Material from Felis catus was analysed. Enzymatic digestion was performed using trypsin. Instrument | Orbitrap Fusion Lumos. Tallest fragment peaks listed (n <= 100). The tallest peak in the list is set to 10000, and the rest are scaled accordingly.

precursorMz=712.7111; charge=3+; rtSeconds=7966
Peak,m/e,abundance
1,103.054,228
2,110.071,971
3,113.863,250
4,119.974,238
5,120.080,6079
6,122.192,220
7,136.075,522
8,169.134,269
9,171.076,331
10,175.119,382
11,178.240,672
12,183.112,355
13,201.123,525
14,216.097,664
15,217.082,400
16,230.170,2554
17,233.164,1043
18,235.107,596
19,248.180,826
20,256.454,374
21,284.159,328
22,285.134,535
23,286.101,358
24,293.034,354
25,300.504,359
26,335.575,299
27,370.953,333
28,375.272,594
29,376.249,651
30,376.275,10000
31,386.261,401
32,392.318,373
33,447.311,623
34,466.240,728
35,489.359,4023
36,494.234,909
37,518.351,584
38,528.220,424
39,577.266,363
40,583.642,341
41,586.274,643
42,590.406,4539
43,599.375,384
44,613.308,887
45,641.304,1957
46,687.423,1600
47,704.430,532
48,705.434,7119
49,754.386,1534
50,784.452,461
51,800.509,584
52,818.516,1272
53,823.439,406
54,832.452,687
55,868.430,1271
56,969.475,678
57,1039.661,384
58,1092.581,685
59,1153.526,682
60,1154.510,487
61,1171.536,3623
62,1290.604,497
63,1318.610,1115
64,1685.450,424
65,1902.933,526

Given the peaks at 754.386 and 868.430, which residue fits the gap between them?
Observed difference: 114.044. Matching residue: asparagine (N). Residue mass: 114.043.

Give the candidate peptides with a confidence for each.
LNEHFLNTSDFLDTIK[+229.1629], 0.99

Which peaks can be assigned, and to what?
immonium H: 110.071
immonium F: 120.080
internal-NT: 216.097
internal-DT: 217.082
whole tag: 230.170
internal-HF: 285.134
y1: 376.275
a4: 466.240
y2: 489.359
b4: 494.234
internal-NEHF: 528.220
b10-18^2: 577.266
b10^2: 586.274
y3: 590.406
a5: 613.308
b5: 641.304
y4-18: 687.423
y4: 705.434
b6: 754.386
y5-18: 800.509
y5: 818.516
b7: 868.430
b8: 969.475
b10-18: 1153.526
b10-17: 1154.510
b10: 1171.536
a11: 1290.604
b11: 1318.610

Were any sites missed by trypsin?
Missed cleavages: none.

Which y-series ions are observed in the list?
y1, y2, y3, y4 and y5.

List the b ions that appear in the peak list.
b4, b5, b6, b7, b8, b10 and b11.